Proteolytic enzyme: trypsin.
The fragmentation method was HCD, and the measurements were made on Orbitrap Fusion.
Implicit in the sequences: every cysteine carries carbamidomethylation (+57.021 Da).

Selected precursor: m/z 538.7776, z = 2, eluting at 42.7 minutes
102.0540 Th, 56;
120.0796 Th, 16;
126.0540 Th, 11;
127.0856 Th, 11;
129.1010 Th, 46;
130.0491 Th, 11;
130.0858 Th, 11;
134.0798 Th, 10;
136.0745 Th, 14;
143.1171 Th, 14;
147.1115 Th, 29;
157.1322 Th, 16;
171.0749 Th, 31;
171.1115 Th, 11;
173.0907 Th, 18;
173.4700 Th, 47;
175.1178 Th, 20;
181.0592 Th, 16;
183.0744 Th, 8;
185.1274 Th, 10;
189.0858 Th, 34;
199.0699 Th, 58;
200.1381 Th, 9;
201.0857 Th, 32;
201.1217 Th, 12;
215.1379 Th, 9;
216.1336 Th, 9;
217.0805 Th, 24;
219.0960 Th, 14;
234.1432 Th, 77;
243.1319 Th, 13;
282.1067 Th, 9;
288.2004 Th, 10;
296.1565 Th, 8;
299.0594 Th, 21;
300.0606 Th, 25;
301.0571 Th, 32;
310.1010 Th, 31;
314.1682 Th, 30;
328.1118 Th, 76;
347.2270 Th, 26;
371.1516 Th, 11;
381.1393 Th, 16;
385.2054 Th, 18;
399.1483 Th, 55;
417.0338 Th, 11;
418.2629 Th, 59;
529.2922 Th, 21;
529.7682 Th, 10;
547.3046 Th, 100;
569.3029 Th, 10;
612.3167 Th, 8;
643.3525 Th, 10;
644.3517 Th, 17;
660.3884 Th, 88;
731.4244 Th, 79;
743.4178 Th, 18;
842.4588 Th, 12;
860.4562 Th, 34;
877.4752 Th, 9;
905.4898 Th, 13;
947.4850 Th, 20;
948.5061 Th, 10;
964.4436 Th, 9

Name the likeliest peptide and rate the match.
#1 ESEALEAISK (99%)

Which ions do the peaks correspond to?
147.1115 -> y1, 234.1432 -> y2, 347.2270 -> y3, 418.2629 -> y4, 547.3046 -> y5, 660.3884 -> y6, 731.4244 -> y7, 217.0805 -> b2, 129.1010 -> y1-H2O, 130.0858 -> y1-NH3, 216.1336 -> y2-H2O, 529.2922 -> y5-H2O, 842.4588 -> y8-H2O, 199.0699 -> b2-H2O, 328.1118 -> b3-H2O, 399.1483 -> b4-H2O, 102.0540 -> a1, 189.0858 -> a2, 529.7682 -> precursor-H2O++, 157.1322 -> internal-AL-CO, 173.0907 -> internal-EA-CO, 183.0744 -> internal-EA-H2O, 185.1274 -> internal-AL, 201.0857 -> internal-EA, 201.1217 -> internal-IS, 215.1379 -> internal-LE-CO, 243.1319 -> internal-LE, 296.1565 -> internal-EAL-H2O, 314.1682 -> internal-EAL, 385.2054 -> internal-ALEA

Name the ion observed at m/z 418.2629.
mz=418.2629; ion=y4; description=the last 4 residues (AISK), charge 1+

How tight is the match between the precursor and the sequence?
The calculated value is m/z 538.7771, and the resulting error is +0.9 ppm.

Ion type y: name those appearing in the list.
y1, y2, y3, y4, y5, y6 and y7.